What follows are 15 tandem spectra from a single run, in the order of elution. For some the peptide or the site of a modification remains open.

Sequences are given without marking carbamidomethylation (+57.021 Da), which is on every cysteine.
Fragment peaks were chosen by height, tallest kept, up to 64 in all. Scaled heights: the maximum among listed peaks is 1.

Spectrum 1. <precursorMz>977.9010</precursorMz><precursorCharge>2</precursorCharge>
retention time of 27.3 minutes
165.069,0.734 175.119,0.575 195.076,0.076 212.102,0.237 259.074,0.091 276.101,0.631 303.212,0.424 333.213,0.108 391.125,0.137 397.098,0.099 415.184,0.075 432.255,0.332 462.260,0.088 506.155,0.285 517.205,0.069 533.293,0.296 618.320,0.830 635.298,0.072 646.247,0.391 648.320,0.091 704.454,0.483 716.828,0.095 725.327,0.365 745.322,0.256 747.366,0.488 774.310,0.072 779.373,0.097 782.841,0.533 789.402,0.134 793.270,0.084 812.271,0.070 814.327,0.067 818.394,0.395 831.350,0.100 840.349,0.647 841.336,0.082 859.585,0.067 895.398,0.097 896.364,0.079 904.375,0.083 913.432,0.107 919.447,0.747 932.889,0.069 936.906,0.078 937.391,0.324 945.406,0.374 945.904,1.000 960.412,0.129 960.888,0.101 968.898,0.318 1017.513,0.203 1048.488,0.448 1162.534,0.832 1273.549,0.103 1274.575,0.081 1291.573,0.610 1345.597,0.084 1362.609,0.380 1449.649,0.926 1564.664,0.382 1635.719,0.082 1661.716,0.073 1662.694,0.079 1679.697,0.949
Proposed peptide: M(ox)QN(deam)DSAENETAEGEEKR (very strong, 99%)
Ions assigned: 175.119 y(1), 303.212 y(2), 432.255 y(3), 618.320 y(5), 747.366 y(6), 818.394 y(7), 919.447 y(8), 1048.488 y(9), 1162.534 y(10), 1291.573 y(11), 1362.609 y(12), 1449.649 y(13), 725.327 y(13)++, 1564.664 y(14), 782.841 y(14)++, 1679.697 y(15), 840.349 y(15)++, 904.375 y(16)++, 276.101 b(2), 391.125 b(3), 506.155 b(4), 793.270 b(7), 1273.549 y(11)-H2O, 1345.597 y(12)-NH3, 1662.694 y(15)-NH3, 831.350 y(15)-H2O++, 212.102 b(2)-CH4SO, 259.074 b(2)-NH3, 945.904 precursor-CH4SO++, 968.898 precursor-H2O++

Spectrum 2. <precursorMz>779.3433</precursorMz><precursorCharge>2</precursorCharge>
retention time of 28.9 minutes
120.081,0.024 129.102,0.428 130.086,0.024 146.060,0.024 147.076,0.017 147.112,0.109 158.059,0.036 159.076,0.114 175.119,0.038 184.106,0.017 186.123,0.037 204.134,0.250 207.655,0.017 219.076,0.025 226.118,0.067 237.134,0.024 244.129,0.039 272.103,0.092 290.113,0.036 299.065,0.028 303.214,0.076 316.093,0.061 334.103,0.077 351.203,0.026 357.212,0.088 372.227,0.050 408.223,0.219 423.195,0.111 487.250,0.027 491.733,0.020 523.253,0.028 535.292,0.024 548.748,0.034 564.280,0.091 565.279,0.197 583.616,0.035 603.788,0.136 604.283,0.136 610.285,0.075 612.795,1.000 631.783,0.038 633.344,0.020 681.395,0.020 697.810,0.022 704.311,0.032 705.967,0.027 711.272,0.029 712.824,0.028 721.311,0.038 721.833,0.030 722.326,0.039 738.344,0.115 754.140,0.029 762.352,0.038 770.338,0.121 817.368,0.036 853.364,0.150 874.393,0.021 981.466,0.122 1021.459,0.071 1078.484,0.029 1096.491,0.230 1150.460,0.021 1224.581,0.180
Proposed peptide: DW(diox)KDKDQSDGFGK (strong, 90%)
Ions assigned: 147.112 y(1), 204.134 y(2), 351.203 y(3), 408.223 y(4), 523.253 y(5), 610.285 y(6), 738.344 y(7), 853.364 y(8), 981.466 y(9), 1096.491 y(10), 548.748 y(10)++, 1224.581 y(11), 612.795 y(11)++, 721.833 y(12)++, 334.103 b(2), 1150.460 b(9), 129.102 y(1)-H2O, 130.086 y(1)-NH3, 186.123 y(2)-H2O, 721.311 y(7)-NH3, 1078.484 y(10)-H2O, 603.788 y(11)-H2O++, 604.283 y(11)-NH3++, 712.824 y(12)-H2O++, 316.093 b(2)-H2O, 770.338 precursor-H2O++, 244.129 int. KD, 372.227 int. KDK, 487.250 int. KDKD, 120.081 Imm-F

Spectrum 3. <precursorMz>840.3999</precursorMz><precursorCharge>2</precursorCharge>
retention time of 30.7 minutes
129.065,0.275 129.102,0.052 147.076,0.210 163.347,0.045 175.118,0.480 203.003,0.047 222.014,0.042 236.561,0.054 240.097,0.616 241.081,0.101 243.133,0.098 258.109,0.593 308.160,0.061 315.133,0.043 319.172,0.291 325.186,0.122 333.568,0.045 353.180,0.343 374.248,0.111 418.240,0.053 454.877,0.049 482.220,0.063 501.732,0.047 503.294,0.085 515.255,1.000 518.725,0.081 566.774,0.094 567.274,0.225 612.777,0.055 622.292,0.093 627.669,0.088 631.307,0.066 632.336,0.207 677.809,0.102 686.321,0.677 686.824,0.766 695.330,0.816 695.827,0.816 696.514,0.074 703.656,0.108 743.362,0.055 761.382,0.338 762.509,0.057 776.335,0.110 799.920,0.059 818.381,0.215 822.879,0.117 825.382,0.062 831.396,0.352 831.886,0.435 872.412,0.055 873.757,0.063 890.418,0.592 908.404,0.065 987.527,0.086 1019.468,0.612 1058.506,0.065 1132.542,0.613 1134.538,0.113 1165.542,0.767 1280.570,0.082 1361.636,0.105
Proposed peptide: GR(me)TADGSLQSASSEGSR (very weak, 30%); or GRTAD(me)GSLQSASSEGSR (very weak, 5%)
Ions assigned under the best match: 175.118 y(1), 319.172 y(3), 908.404 y(9), 1165.542 y(12), 1280.570 y(13), 515.255 b(5), 1361.636 b(14), 831.396 precursor-H2O++, 831.886 precursor-NH3++

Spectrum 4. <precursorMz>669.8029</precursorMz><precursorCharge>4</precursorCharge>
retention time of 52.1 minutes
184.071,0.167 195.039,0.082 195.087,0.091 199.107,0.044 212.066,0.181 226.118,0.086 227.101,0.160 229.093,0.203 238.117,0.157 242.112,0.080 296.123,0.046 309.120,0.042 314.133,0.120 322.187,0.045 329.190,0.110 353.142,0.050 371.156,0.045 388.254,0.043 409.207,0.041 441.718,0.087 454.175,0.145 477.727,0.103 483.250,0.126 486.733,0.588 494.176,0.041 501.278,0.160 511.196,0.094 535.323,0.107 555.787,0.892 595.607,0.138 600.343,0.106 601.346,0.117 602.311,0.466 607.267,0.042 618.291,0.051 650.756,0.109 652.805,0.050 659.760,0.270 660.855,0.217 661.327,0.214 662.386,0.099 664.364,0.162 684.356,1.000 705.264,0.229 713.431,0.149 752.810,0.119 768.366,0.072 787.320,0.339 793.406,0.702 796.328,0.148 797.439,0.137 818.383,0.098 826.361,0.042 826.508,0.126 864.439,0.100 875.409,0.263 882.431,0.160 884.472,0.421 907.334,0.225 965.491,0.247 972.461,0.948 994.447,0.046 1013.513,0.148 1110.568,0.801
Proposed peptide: HGNSDGHW(ox)PSSTGPASIPGSEPQTEK (weak, 40%)
Ions assigned: 602.311 y(5), 818.383 y(7), 875.409 y(8), 972.461 y(9), 486.733 y(9)++, 195.087 b(2), 511.196 b(5), 705.264 b(7), 353.142 b(7)++, 907.334 b(8), 454.175 b(8)++, 752.810 b(15)++, 796.328 b(16)++, 477.727 y(9)-H2O++, 659.760 b(13)-H2O++, 787.320 b(16)-H2O++, 226.118 int. GPA, 242.112 int. PGS, 296.123 int. SEP-H2O, 314.133 int. SEP, 371.156 int. PGSE

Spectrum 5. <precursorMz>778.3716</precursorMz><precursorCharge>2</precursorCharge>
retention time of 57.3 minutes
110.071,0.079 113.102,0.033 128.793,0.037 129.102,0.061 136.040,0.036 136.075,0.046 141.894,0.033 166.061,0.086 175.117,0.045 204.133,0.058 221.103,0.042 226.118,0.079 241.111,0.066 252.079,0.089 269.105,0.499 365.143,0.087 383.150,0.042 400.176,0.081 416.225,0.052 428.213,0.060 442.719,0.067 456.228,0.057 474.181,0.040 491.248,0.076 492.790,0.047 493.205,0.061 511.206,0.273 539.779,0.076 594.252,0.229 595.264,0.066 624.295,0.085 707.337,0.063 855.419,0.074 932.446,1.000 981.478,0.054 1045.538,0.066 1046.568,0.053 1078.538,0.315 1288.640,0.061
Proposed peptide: no peptide assigned

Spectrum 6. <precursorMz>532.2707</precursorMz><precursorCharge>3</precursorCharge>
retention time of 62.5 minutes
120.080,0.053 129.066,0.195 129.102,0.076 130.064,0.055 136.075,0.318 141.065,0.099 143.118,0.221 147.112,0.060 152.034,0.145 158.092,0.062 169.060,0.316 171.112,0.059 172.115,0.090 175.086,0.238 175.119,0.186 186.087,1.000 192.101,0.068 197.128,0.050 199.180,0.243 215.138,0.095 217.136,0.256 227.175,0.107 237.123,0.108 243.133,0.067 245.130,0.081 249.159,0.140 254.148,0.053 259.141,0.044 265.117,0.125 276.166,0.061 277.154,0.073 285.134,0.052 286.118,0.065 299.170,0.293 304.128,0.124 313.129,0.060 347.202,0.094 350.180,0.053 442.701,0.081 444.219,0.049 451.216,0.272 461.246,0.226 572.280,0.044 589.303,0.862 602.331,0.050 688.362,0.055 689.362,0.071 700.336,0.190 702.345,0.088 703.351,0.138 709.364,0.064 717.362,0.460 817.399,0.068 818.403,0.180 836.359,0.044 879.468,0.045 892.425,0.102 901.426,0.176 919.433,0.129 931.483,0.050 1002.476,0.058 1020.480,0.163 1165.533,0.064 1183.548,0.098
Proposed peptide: GQIIYTW(ox)QGANATR (strong, 90%)
Ions assigned: 175.119 y(1), 276.166 y(2), 347.202 y(3), 461.246 y(4), 589.303 y(6), 717.362 y(7), 919.433 y(8), 1020.480 y(9), 1183.548 y(10), 186.087 b(2), 299.170 b(3), 259.141 y(2)-NH3, 444.219 y(4)-NH3, 572.280 y(6)-NH3, 700.336 y(7)-NH3, 350.180 y(7)-H2O++, 901.426 y(8)-H2O, 451.216 y(8)-H2O++, 1002.476 y(9)-H2O, 1165.533 y(10)-H2O, 169.060 b(2)-NH3, 158.092 a(2), 129.066 int. GA, 199.180 int. II-CO, 227.175 int. II, 237.123 int. YT-CO, 249.159 int. IY-CO, 265.117 int. YT, 277.154 int. IY, 286.118 int. TW(ox)-H2O, 304.128 int. TW(ox), 136.075 Imm-Y

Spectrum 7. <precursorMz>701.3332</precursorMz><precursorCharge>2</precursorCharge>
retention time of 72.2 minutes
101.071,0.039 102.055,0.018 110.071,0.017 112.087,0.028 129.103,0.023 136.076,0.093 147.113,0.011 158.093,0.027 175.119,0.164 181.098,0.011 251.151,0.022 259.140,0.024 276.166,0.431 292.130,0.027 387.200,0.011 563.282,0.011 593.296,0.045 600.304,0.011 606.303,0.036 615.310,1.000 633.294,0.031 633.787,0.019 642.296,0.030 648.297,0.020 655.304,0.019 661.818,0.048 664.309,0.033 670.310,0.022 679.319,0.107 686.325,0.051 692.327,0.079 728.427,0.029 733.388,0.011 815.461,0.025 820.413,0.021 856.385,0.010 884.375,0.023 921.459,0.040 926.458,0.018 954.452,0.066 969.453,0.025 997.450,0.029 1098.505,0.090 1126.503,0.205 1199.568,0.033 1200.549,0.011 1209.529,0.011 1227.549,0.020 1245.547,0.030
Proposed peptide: GDYQTSPLLETR + a sodium ion in place of a proton (+21.982 Da) (site open) (strong, 90%)
Ions assigned: 175.119 y(1), 276.166 y(2), 728.427 y(6), 815.461 y(7), 884.375 b(8), 997.450 b(9), 1126.503 b(10), 1227.549 b(11), 158.093 y(1)-NH3, 259.140 y(2)-NH3, 387.200 y(3)-H2O, 664.309 y(11)-NH3++, 1209.529 b(11)-H2O, 856.385 a(8), 1098.505 a(10), 692.327 precursor-H2O++, 101.071 Imm-Q, 102.055 Imm-E, 112.087 Imm-R-NH3, 136.076 Imm-Y

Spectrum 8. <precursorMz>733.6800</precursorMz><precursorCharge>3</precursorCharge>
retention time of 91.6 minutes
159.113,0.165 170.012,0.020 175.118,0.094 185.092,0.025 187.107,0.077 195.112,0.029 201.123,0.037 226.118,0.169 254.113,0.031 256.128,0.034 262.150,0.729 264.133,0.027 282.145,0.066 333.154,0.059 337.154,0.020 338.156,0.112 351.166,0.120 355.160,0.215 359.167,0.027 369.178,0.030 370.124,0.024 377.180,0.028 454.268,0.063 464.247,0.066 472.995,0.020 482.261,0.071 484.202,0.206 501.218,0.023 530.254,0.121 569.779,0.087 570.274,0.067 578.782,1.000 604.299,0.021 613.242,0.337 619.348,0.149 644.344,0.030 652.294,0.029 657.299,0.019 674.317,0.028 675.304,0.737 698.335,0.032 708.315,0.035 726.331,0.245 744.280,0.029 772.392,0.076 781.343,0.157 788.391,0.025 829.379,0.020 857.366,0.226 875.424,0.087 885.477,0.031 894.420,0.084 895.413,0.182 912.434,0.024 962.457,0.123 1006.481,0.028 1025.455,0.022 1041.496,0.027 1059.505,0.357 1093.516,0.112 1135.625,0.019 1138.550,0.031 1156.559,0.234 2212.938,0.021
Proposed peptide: SVPQEEEIMPPSSLPSNN(deam)SR (very strong, 98%)
Ions assigned: 175.118 y(1), 262.150 y(2), 377.180 y(3), 675.304 y(6), 338.156 y(6)++, 788.391 y(7), 875.424 y(8), 962.457 y(9), 1059.505 y(10), 530.254 y(10)++, 1156.559 y(11), 578.782 y(11)++, 894.420 y(16)++, 187.107 b(2), 912.434 b(8), 359.167 y(3)-H2O, 657.299 y(6)-H2O, 1041.496 y(10)-H2O, 1138.550 y(11)-H2O, 569.779 y(11)-H2O++, 570.274 y(11)-NH3++, 652.294 b(6)-H2O, 781.343 b(7)-H2O, 895.413 b(8)-NH3, 1025.455 b(9)-H2O, 159.113 a(2), 185.092 int. PS, 195.112 int. PP, 201.123 int. SL, 226.118 int. PQ, 264.133 int. PPS-H2O, 282.145 int. PPS, 355.160 int. PQE, 369.178 int. PPSS, 482.261 int. PPSSL, 484.202 int. PQEE, 501.218 int. EEEI, 613.242 int. PQEEE, 726.331 int. PQEEEI

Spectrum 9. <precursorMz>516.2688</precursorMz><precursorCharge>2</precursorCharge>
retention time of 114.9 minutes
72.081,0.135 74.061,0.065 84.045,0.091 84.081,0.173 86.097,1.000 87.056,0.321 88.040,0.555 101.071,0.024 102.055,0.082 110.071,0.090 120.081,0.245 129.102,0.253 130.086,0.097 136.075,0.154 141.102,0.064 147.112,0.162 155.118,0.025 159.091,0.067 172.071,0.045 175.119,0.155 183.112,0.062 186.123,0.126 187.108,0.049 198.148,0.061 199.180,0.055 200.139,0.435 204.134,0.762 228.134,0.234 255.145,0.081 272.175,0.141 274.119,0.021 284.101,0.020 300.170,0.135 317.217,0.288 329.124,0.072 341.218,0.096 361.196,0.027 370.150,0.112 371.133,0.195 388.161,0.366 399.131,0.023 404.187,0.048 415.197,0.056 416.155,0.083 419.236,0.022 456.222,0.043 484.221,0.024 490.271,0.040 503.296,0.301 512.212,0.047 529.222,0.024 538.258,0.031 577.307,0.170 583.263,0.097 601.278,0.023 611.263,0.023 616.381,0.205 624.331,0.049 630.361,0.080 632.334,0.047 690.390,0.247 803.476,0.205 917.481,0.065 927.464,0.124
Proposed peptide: NN(-nh3)GFIWIGK (weak, 40%); or N(-nh3)NGFIWIGK (very weak, 25%); or NGN(-nh3)FIWIGK (very weak, 5%)
Ions assigned under the best match: 147.112 y(1), 204.134 y(2), 317.217 y(3), 503.296 y(4), 616.381 y(5), 917.481 y(8), 416.155 b(4), 129.102 y(1)-H2O, 130.086 y(1)-NH3, 186.123 y(2)-H2O, 187.108 y(2)-NH3, 399.131 b(4)-NH3, 512.212 b(5)-NH3, 87.056 a(1), 388.161 a(4), 272.175 int. IW-CO, 300.170 int. IW, 415.197 int. N(-nh3)GFI, 84.081 Imm-K-NH3, 86.097 Imm-L/I, 120.081 Imm-F, 159.091 Imm-W

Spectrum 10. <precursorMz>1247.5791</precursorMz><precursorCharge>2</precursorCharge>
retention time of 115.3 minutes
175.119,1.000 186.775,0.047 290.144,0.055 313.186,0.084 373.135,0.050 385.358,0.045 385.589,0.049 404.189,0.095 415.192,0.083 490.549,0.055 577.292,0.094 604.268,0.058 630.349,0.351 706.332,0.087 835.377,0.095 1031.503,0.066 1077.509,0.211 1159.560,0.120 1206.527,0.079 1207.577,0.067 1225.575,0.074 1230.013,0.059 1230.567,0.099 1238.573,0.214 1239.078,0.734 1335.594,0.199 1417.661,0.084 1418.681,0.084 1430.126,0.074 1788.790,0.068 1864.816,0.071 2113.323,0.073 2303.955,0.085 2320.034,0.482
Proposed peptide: IAQLEEELEEEQGNTELINDR with a sodium ion in place of a proton (+21.982 Da) (unlocalised) (strong, 90%)
Ions assigned: 175.119 y(1), 290.144 y(2), 404.189 y(3), 630.349 y(5), 1031.503 y(9), 1159.560 y(10), 1417.661 y(12), 1788.790 y(15), 313.186 b(3), 577.292 b(5), 706.332 b(6), 835.377 b(7), 1077.509 b(9), 1206.527 b(10), 1335.594 b(11), 1864.816 b(16), 2320.034 b(20), 1238.573 precursor-H2O++, 1239.078 precursor-NH3++

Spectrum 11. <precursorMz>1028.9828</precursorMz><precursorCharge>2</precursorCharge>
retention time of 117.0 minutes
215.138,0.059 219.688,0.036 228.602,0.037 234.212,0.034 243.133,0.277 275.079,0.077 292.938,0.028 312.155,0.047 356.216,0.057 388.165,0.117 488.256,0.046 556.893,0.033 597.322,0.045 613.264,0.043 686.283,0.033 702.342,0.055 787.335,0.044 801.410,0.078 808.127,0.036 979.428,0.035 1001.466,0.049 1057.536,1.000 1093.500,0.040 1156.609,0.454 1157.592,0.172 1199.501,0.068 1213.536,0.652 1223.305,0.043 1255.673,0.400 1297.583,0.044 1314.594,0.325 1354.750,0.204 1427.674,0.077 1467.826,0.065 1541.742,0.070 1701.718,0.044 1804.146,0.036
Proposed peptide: no confident match

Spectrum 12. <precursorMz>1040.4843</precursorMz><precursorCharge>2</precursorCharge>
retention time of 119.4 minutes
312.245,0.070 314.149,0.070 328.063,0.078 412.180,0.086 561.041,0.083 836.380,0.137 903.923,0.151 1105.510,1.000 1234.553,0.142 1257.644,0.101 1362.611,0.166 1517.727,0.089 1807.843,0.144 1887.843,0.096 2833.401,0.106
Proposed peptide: none found

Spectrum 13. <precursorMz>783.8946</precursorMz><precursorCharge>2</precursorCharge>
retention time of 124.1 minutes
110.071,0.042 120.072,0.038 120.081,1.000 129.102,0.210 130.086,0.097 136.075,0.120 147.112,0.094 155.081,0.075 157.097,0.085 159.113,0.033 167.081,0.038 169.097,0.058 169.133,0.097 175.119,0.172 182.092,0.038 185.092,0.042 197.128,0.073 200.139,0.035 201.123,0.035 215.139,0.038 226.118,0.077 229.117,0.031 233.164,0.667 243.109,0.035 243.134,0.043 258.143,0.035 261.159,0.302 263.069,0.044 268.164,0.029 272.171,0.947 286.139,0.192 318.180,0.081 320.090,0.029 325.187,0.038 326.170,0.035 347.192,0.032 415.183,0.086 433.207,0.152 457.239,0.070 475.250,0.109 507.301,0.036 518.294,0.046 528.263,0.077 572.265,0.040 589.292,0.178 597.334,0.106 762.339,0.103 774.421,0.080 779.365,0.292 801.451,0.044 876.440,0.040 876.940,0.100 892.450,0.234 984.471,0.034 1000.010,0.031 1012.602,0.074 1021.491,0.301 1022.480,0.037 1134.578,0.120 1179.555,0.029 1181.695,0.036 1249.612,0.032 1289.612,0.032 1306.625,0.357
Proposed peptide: FLGDIEIW(kyn)NQAEK (strong, 90%)
Ions assigned: 147.112 y(1), 347.192 y(3), 475.250 y(4), 589.292 y(5), 779.365 y(6), 892.450 y(7), 1021.491 y(8), 1134.578 y(9), 1249.612 y(10), 1306.625 y(11), 261.159 b(2), 318.180 b(3), 433.207 b(4), 129.102 y(1)-H2O, 130.086 y(1)-NH3, 258.143 y(2)-H2O, 457.239 y(4)-H2O, 572.265 y(5)-NH3, 762.339 y(6)-NH3, 233.164 a(2), 201.123 int. DI-CO, 215.139 int. IE-CO, 229.117 int. DI, 243.109 int. NQ, 243.134 int. IE, 286.139 int. LGD, 415.183 int. GDIE, 120.081 Imm-F

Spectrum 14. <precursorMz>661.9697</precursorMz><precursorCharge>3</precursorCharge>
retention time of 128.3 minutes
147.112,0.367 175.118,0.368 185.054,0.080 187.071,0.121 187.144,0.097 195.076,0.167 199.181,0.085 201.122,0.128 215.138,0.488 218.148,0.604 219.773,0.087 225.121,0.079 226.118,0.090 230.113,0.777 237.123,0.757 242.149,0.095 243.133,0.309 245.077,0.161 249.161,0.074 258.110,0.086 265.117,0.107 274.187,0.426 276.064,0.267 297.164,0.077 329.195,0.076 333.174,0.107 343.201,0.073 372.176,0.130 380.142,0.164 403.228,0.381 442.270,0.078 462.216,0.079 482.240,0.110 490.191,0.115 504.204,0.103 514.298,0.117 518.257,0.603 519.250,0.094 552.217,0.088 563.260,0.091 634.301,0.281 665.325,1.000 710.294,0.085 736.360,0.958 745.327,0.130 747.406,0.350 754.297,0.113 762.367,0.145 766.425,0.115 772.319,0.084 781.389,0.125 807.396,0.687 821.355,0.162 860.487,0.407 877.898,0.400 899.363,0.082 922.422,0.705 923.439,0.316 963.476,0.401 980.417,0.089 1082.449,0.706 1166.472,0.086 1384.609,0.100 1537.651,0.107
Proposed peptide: TQLEELEDELQATEDAK, carrying a sodium ion in place of a proton (+21.982 Da) at an undetermined site (strong, 90%)
Ions assigned: 147.112 y(1), 218.148 y(2), 333.174 y(3), 462.216 y(4), 563.260 y(5), 634.301 y(6), 762.367 y(7), 821.355 y(14)++, 877.898 y(15)++, 230.113 b(2), 343.201 b(3), 736.360 b(6), 980.417 b(8), 201.122 y(2)-NH3, 745.327 y(7)-NH3, 372.176 int. ELE

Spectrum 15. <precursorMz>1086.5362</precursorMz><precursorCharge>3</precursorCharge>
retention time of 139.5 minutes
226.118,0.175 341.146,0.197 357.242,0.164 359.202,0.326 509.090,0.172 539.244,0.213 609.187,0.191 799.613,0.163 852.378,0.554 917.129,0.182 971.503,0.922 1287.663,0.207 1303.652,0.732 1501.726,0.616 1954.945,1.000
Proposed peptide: M(ox)QHLNPDPQLIPDQITTDVNPE(me)CLVSPR (very weak, 35%)
Ions assigned: 359.202 y(3), 971.503 y(8), 1501.726 y(13), 1954.945 y(17), 852.378 b(7), 539.244 b(9)++, 1303.652 b(11), 226.118 int. PQ, 341.146 int. DPQ

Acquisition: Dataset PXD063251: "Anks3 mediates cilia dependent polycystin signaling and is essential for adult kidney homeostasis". The biological material was derived from Mus musculus. Anti-Anks3 immunoprecipitation with Protein G magnetic beads; SDS-PAGE, 75 kDa band excised, in-gel reduction, alkylation and trypsin digestion; nanoACQUITY C18 nanoLC, Orbitrap HCD MS/MS, label-free quantitation, triplicate injections. Sample details: strain: Pkd1 flox/flox; Pax8rtTA; TetOCre; material: primary kidney cell culture; extract: anti-Anks3 immunoprecipitate, 75 kDa gel band. Proteolysis: trypsin. The peptides were measured on Q Exactive Plus.